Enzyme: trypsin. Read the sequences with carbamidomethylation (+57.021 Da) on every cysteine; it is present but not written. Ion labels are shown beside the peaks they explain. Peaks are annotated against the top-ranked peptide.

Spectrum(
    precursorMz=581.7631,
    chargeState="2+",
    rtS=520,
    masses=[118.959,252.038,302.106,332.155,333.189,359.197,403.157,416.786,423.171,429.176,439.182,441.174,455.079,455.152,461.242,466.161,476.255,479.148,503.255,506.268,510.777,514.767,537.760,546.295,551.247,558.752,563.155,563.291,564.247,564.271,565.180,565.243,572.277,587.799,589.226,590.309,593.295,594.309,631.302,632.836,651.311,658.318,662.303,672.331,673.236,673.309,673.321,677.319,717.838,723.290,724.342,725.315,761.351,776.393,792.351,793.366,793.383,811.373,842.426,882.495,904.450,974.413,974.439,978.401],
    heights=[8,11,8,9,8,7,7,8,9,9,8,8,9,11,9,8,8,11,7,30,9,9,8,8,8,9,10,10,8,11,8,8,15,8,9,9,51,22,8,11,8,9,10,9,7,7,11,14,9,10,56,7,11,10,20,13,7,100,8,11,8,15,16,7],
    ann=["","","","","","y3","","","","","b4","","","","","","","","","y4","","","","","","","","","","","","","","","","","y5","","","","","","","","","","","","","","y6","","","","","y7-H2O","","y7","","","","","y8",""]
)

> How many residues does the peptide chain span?
A total of 10 residues.

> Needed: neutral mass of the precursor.
1161.512 Da. Working: subtract the proton mass 1.00728 from the m/z, then multiply by 2.

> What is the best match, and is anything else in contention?
TSYSMSFPSR (0.99)

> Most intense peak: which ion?
For m/z 811.373, the assignment is y7: the last 7 residues (SMSFPSR), charge 1+.

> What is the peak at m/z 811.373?
What appears at m/z 811.373 is y7, namely the last 7 residues (SMSFPSR), charge 1+.

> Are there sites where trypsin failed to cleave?
There are none.